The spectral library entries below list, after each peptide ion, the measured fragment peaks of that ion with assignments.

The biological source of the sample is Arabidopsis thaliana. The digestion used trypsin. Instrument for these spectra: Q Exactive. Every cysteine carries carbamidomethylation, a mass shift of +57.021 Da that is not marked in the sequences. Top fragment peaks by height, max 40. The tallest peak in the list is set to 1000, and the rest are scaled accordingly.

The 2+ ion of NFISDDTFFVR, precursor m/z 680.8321
1256.597,93
1201.684,80
1099.543,698 = y9+
986.458,1000 = y8+
968.445,52 = y8-H2O+
899.427,133 = y7+
812.995,54
784.400,143 = y6+
747.435,42
669.372,175 = y5+
568.324,30 = y4+
375.191,94
262.118,192 = b2+
Assignment confidence: 0.99